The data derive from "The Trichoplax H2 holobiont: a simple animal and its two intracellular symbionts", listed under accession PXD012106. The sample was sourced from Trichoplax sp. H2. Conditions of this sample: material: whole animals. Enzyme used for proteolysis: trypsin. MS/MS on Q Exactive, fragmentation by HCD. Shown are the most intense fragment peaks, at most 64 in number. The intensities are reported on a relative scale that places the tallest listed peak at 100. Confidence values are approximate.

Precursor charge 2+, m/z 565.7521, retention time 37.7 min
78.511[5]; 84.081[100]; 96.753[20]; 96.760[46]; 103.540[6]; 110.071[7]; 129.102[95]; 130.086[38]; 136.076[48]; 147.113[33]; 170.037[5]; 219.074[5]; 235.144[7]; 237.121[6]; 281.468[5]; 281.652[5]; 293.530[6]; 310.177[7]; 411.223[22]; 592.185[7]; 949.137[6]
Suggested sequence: KC[Carbamidomethyl]C[Carbamidomethyl]GVDTYK
Certainty: good
Monoisotopic mass: 1129.4896 Da
Cleavages seen: 3 of 8
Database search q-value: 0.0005
Source protein: Tetraspanin (TRIADDRAFT_52140, B3RLV9)
Residues: 129-137
Observed mass: 1129.490 Da
Fragment assignments: 84.081 is imm. K-NH3, 129.102 is y(1)-H2O, 136.076 is imm. Y, 130.086 is y(1)-NH3, 147.113 is y(1), 411.223 is y(3), 310.177 is y(2)